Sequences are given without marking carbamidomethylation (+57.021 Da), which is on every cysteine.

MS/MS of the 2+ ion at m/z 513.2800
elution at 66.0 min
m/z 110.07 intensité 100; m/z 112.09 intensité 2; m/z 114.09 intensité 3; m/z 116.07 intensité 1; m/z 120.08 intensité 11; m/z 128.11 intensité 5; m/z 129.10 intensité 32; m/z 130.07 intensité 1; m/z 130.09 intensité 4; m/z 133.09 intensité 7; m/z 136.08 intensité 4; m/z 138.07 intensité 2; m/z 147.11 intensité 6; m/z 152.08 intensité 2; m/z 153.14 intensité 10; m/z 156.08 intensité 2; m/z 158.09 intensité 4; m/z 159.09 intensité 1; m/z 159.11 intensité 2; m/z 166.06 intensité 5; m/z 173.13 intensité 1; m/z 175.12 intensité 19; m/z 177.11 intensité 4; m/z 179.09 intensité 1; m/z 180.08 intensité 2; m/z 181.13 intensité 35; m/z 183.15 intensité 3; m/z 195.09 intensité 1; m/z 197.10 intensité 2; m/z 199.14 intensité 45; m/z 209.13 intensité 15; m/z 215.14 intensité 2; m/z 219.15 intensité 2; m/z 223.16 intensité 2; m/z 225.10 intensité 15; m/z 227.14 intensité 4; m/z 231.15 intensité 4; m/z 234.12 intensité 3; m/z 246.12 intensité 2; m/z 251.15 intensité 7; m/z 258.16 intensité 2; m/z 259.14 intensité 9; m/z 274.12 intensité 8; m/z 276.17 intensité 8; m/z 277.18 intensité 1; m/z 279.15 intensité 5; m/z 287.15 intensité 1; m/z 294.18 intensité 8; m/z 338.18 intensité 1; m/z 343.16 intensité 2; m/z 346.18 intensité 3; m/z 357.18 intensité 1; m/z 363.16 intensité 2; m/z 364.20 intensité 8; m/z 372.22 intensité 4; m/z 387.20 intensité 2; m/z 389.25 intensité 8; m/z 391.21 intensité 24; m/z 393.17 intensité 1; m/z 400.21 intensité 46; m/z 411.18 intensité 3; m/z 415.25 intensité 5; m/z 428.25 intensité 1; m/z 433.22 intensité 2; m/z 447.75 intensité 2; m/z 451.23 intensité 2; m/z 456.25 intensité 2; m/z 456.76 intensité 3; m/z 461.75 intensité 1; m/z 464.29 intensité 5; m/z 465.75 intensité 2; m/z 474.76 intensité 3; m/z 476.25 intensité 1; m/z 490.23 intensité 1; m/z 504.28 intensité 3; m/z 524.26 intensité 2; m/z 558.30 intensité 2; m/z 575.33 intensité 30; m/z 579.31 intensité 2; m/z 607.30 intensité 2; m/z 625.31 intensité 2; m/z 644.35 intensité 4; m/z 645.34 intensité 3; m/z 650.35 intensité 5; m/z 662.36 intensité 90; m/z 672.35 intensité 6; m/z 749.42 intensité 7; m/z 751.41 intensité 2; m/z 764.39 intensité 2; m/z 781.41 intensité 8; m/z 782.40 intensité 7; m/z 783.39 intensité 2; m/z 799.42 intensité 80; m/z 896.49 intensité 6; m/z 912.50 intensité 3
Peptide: (ac)-AIHSWLTR
Chance of being right: 90%
Modifications: acetylation on the N-terminus
Chemical formula: C47H72N14O12
Error: +0.0 ppm
Source protein: Proteasome subunit beta type-4 (PSMB4, P28070)
Residues: 132-139
Measured neutral mass: 1024.545 Da
Stretches of unproven order: none
Assigned peaks: 110.07 imm H, 112.09 imm R-NH3, 158.09 y1-NH3, 159.09 imm W, 175.12 y1, 197.10 int HS-CO, 199.14 a2, 209.13 b2-H2O, 215.14 int LT, 223.16 int IH-CO, 225.10 int HS, 227.14 b2, 246.12 int SW-CO, 251.15 int IH, 258.16 y2-H2O, 259.14 y2-NH3, 274.12 int SW, 276.17 y2, 338.18 int IHS, 346.18 b3-H2O, 364.20 b3, 372.22 y3-NH3, 387.20 int SWL, 389.25 y3, 391.21 y6-H2O++, 393.17 int HSW-H2O, 400.21 y6++, 411.18 int HSW, 433.22 b4-H2O, 447.75 y7-H2O++, 451.23 b4, 456.76 y7++, 524.26 int IHSW, 558.30 y4-NH3, 575.33 y4, 644.35 y5-H2O, 645.34 y5-NH3, 662.36 y5, 781.41 y6-H2O, 782.40 y6-NH3, 799.42 y6, 912.50 y7

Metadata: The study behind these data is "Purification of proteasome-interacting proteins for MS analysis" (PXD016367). The sample was sourced from Homo sapiens. Conditions of this sample: strain: HCT116; material: cells; genotype: PSMD6-EGFP-3xFLAG knock-in (homozygous); treatment: formaldehyde cross-linking 0.2%; extract: anti-FLAG pull-down, FLAG peptide elution. The digestion used trypsin. MS2 spectra: HCD, acquired on Q Exactive.